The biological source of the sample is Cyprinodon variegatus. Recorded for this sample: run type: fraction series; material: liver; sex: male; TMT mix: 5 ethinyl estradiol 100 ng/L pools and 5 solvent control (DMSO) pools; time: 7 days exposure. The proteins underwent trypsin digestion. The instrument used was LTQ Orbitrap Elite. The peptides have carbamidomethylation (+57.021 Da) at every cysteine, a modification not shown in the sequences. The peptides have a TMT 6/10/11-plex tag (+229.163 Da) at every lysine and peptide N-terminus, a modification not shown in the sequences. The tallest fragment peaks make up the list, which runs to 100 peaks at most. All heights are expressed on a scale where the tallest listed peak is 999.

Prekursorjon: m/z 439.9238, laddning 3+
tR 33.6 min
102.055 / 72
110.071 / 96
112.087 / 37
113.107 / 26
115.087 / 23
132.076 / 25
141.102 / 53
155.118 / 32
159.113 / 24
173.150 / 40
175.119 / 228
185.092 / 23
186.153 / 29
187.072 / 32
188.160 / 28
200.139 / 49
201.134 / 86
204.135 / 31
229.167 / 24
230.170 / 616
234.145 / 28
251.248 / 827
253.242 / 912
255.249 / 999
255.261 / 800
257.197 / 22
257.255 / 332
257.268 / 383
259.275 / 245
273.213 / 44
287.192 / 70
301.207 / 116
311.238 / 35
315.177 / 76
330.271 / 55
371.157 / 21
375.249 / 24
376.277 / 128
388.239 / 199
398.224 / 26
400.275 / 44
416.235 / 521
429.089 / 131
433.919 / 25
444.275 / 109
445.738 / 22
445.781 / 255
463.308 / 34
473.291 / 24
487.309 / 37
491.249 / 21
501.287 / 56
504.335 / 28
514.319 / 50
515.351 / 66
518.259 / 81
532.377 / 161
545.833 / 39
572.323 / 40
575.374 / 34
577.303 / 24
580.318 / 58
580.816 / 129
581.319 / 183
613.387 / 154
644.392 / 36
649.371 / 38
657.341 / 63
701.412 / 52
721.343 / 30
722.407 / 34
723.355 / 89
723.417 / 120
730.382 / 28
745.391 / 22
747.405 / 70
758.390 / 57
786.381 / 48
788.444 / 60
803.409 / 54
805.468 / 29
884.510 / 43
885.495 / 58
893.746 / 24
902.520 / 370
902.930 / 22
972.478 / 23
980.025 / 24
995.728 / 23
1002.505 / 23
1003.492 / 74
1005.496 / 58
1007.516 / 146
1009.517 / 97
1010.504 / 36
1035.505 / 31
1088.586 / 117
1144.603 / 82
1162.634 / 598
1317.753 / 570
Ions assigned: 102.055 [imm E], 112.087 [imm R-NH3], 175.119 [y1], 230.170 [tag ion], 287.192 [b1], 388.239 [a2], 398.224 [b2-H2O], 416.235 [b2], 433.919 [p-H2O(3+)], 515.351 [y2-NH3], 532.377 [y2], 572.323 [b7(2+)], 644.392 [y3-NH3], 657.341 [b5], 701.412 [y4-NH3], 758.390 [a6], 786.381 [b6], 788.444 [y5-NH3], 805.468 [y5], 884.510 [y6-H2O], 885.495 [y6-NH3], 902.520 [y6], 1317.753 [p]
Hits:
#1 GEPSGEKR	99%
Mass error: +3.2 ppm
Explained intensity: 28%
Bonds covered: 6 of 7
Source protein: Zgc:162944 (A0A3Q2GQL0)
Protein positions: 85-92
Species: Cyprinodon variegatus
Observed mass: 1316.750 Da
Order taken from the database: S4-G5